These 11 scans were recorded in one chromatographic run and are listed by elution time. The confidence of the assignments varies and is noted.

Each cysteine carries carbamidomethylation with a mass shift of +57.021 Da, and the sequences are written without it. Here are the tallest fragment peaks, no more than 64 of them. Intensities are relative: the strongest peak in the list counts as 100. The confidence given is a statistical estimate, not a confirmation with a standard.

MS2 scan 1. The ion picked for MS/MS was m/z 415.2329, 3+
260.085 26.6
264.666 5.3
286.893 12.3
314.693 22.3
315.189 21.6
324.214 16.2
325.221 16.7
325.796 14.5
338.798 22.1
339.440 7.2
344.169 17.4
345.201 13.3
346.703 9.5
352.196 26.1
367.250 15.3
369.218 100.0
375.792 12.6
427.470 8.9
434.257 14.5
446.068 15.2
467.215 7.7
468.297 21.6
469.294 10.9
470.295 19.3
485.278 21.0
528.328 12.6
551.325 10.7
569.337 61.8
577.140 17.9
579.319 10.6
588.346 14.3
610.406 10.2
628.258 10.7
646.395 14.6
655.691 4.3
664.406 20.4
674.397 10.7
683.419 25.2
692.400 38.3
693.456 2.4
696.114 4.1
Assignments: no ion series assigned
Sequence: unknown

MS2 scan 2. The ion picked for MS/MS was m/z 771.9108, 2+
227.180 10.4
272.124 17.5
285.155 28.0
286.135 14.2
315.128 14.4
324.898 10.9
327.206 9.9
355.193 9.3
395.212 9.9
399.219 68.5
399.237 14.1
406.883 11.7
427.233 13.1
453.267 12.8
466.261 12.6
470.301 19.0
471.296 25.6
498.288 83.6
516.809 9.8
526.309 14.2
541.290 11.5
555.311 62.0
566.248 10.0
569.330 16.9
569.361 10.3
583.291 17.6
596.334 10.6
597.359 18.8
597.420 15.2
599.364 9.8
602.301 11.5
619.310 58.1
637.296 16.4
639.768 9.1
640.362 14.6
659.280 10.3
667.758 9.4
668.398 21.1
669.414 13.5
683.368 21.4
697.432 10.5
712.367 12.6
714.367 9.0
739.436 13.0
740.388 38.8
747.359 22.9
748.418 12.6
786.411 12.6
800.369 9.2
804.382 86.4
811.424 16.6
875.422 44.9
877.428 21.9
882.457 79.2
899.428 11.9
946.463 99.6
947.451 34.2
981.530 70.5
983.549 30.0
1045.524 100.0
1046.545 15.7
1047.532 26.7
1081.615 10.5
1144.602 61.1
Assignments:
- 619.310: y5
- 747.359: y6
- 804.382: y7
- 875.422: y8
- 946.463: y9
- 1045.524: y10
- 1144.602: y11
- 286.135: b3
- 399.219: b4
- 498.288: b5
- 597.359: b6
- 668.398: b7
- 739.436: b8
- 555.311: y5-CH4SO
- 683.368: y6-CH4SO
- 740.388: y7-CH4SO
- 811.424: y8-CH4SO
- 882.457: y9-CH4SO
- 981.530: y10-CH4SO
- 569.361: a6
Sequence: GDILVVAAGQPEM[+15.9949]VK
Est. probability: 0.99
Molecular formula: C67H115N17O22S

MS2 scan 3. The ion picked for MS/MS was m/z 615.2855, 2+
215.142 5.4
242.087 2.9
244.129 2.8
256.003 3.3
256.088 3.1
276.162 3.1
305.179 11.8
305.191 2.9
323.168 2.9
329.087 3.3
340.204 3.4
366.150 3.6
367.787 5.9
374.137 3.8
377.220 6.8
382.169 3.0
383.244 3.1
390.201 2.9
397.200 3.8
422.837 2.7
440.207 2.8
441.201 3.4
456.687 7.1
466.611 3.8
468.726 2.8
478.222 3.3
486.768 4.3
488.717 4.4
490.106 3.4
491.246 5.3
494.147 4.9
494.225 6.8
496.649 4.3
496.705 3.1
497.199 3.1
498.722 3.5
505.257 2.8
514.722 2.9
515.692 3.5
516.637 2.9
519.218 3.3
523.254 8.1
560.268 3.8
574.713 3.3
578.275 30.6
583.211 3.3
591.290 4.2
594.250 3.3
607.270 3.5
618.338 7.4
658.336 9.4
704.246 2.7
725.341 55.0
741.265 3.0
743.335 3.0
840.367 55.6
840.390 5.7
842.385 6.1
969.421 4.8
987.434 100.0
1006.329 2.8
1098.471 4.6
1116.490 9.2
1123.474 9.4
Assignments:
- 305.179: y3
- 491.246: y5
- 578.275: y6
- 725.341: y7
- 840.367: y8
- 987.434: y9
- 494.225: y9(2+)
- 1116.490: y10
- 390.201: b3
- 560.268: y6-H2O
- 969.421: y9-H2O
- 1098.471: y10-H2O
- 215.142: a2
- 497.199: int(FDFS)
Sequence: LEFDFSDATGK
Est. probability: 0.99
Molecular formula: C55H80N12O20

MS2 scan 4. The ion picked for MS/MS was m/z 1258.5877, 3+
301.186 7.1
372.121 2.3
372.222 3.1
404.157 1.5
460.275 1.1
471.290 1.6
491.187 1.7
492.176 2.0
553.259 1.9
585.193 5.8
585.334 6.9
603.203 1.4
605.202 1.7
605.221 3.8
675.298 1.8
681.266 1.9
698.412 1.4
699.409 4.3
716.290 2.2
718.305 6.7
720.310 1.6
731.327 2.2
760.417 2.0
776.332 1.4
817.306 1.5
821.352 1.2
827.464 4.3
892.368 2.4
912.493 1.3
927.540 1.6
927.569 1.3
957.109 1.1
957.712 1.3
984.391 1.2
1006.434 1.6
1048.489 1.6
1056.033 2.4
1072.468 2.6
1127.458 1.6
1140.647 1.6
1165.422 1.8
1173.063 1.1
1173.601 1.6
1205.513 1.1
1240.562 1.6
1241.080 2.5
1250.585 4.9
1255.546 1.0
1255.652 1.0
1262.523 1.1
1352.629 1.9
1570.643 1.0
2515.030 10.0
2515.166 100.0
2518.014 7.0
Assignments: no ion series assigned
Sequence: unassigned
Several fragments fit a peptide of similar m/z: EEMSQLTGQNSGDVNVEINVAPGK, 2+, precursor 1258.59. Ions: y3 301.186, y4 372.222, y5 471.290, y6 585.334, b5 605.221, b6 718.305, y8 827.464, b11 1205.513

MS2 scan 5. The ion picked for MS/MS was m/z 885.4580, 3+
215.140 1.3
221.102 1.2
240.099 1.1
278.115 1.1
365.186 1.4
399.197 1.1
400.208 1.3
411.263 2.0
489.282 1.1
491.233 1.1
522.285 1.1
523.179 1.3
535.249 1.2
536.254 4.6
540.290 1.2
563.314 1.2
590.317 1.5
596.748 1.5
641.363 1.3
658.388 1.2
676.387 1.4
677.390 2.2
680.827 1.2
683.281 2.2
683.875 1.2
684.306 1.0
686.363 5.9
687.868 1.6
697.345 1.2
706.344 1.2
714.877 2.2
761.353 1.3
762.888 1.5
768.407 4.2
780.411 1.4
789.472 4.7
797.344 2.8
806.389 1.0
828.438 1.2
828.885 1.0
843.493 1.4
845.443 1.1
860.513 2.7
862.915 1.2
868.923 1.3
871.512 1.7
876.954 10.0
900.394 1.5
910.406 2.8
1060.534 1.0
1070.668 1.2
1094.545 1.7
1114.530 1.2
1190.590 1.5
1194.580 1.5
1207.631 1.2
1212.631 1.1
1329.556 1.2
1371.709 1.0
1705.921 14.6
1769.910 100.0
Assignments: no ion series assigned
Sequence: unknown
Several fragments fit a peptide of similar m/z: NGGLGHM[+15.9949]NIALLSDLTK, 2+, precursor 885.46. Ions: b5 399.197, b6 536.254, y6 676.387, y7 789.472, y8 860.513, b11 1094.545, b12 1207.631

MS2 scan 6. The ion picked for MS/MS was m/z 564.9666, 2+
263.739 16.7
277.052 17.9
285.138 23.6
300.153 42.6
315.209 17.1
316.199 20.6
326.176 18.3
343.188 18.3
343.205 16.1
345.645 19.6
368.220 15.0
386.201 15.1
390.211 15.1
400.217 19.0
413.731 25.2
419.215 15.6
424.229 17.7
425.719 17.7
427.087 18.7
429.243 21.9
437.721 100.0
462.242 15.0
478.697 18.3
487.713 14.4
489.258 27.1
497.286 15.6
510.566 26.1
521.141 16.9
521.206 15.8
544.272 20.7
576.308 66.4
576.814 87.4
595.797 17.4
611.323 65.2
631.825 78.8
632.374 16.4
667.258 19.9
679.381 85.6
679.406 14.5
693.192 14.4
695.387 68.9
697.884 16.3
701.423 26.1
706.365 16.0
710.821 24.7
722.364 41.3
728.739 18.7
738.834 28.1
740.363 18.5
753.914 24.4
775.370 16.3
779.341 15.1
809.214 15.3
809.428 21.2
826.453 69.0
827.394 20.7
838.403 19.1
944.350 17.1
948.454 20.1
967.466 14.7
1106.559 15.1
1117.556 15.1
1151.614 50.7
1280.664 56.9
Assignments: no ion series assigned
Sequence: no peptide assigned

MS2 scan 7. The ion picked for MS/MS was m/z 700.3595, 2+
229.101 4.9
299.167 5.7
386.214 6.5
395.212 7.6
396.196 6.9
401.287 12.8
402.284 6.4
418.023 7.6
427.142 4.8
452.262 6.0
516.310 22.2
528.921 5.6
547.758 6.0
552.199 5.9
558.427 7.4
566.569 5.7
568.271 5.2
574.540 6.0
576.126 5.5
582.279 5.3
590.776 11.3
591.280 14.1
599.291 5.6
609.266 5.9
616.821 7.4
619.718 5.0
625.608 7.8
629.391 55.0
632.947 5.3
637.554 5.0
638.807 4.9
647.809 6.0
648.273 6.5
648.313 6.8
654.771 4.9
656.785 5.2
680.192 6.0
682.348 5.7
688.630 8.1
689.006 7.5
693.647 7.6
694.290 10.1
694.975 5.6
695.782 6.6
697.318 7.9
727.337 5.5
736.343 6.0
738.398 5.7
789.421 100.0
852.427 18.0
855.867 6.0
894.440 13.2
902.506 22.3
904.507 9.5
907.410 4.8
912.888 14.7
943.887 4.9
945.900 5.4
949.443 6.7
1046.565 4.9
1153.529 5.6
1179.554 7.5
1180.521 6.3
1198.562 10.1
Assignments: no ion series assigned
Sequence: unidentified

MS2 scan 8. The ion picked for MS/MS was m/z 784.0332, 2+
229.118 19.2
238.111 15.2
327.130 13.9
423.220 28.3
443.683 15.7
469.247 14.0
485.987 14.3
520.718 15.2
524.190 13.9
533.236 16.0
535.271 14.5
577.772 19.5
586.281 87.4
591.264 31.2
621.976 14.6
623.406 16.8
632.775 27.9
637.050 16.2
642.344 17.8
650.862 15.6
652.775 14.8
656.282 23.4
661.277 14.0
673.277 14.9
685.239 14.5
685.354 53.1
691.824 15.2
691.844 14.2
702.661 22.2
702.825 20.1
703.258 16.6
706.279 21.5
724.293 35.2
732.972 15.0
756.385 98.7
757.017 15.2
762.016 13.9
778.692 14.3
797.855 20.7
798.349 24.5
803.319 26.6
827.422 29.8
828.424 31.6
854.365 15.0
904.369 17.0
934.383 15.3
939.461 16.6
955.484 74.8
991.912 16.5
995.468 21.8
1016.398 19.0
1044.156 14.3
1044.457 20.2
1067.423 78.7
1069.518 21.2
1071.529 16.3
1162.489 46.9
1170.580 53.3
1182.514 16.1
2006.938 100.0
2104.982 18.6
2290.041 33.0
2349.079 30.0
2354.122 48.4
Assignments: no ion series assigned
Sequence: unassigned

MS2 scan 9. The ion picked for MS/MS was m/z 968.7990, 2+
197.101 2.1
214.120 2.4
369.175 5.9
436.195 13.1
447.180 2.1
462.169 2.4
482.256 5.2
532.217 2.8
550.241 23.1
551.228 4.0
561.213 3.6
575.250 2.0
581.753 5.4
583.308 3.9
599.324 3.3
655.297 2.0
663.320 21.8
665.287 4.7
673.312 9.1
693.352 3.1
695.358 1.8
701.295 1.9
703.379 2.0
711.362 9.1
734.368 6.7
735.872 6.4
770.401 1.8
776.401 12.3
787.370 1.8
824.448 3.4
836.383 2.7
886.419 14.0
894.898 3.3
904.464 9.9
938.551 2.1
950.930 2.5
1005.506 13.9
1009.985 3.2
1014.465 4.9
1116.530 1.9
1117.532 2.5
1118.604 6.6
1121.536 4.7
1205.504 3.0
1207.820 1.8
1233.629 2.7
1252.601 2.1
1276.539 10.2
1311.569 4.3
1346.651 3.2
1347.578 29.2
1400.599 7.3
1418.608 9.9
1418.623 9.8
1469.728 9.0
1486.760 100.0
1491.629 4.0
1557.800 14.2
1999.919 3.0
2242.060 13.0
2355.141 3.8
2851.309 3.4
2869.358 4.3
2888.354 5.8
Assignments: no ion series assigned
Sequence: not identified

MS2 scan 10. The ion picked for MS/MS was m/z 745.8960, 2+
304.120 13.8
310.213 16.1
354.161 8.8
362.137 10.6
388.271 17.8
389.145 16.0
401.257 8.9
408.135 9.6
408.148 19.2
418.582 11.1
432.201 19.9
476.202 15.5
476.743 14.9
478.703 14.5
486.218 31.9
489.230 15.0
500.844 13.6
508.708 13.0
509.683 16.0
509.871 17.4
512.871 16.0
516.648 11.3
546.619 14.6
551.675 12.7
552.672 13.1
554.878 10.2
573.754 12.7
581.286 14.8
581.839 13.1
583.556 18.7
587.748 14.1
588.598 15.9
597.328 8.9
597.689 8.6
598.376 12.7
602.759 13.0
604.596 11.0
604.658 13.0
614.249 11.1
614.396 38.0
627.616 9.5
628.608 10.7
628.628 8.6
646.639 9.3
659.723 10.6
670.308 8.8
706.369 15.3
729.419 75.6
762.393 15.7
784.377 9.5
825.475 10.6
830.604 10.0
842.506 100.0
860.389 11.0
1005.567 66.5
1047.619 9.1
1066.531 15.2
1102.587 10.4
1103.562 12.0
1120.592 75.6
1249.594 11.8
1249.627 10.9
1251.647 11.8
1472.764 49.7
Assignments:
- 614.396: y5
- 729.419: y6
- 842.506: y7
- 1005.567: y8
- 1120.592: y9
- 1249.627: y10
- 486.218: b4
- 825.475: y7-NH3
- 1102.587: y9-H2O
- 1103.562: y9-NH3
- 354.161: b3-NH3
- 408.135: int(EDY)
Sequence: QLEDYIDNLLVR
Est. probability: 0.99
Molecular formula: C66H107N17O22

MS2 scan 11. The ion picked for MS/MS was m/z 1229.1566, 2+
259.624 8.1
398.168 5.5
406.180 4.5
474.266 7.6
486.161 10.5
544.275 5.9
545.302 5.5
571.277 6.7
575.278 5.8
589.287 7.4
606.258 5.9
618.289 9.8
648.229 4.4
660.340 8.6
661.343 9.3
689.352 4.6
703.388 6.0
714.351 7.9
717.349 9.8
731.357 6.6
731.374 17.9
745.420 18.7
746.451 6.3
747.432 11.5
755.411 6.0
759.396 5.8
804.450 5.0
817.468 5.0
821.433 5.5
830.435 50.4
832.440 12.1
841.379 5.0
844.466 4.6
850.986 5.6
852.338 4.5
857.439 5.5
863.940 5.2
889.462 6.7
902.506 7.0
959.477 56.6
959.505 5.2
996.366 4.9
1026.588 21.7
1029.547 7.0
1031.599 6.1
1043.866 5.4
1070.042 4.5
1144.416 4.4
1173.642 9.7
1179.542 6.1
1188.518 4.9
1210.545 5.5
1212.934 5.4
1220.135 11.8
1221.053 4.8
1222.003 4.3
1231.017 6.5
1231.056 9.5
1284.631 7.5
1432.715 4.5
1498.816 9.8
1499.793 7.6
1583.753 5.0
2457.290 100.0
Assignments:
- 745.420: y7
- 1026.588: y10
- 1173.642: y11
- 1498.816: y14
- 474.266: b5
- 589.287: b6
- 660.340: b7
- 731.374: b8
- 830.435: b9
- 959.477: b10
- 1284.631: b13
- 571.277: b6-H2O
- 1220.135: precursor-H2O(2+)
- 2457.290: precursor
Sequence: IAAFADAAVEPIDFPLAPAYAVPK
Est. probability: 0.90
Molecular formula: C118H177N25O32

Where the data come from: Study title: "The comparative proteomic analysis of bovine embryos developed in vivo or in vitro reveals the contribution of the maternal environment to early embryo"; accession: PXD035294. Sample origin: Bos taurus. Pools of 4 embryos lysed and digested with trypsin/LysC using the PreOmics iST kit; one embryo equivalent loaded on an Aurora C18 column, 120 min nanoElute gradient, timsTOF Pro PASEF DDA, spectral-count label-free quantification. Proteolysis: trypsin. Acquired on timsTOF.